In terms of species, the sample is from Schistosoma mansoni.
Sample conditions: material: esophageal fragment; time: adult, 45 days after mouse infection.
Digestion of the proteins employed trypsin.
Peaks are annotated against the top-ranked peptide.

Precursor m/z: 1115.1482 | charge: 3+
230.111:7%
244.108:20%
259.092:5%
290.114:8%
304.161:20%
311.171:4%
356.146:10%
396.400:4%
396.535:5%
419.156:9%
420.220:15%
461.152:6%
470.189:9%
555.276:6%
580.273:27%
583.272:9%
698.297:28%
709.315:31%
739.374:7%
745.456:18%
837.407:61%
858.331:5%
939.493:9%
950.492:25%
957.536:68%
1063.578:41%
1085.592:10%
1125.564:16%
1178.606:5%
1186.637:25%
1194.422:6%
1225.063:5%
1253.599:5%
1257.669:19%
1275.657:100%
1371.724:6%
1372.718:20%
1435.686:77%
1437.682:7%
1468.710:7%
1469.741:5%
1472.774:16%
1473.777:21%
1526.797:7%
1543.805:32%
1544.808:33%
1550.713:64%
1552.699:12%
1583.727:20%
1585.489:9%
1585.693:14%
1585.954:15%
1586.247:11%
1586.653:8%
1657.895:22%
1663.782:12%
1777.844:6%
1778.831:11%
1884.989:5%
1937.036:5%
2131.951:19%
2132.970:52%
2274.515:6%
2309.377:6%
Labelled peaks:
* 304.16 = y2 +ER
* 580.27 = y4 +FE
* 709.32 = y5 +E
* 837.41 = y6 +K
* 950.49 = y7 +I
* 1063.58 = y8 +L
* 1178.61 = y9 +D
* 1275.66 = y10 +P
* 1435.69 = y11 +C[+57.0215]
* 1550.71 = y12 +D
* 1777.84 = y14 +NL
* 2132.97 = y17 +PEE
* 290.11 = b3-H2O
* 419.16 = b4-H2O
* 1194.42 = b10-NH3
* 259.09 = internal EE
* 356.15 = internal EPE
* 461.15 = internal SEED
* 470.19 = internal PEEN
* 583.27 = internal PEENL
* 698.30 = internal PEENLD
Likeliest peptide: GYSEEDNTWEPEENLDC[+57.0215]PDLIKEFEER
Match probability: 0.99
Modifications: carbamidomethylation on C17
Molecular formula: C143H207N35O56S
Calculated mass: 3342.4147 Da
Precursor error: +2.4 ppm
Matched intensity: 51%
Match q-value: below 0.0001
Precursor neutral mass: 3342.423 Da
Order taken from the database: G1-E10, P11-E13, N14-L15, F24-E25, E26-R27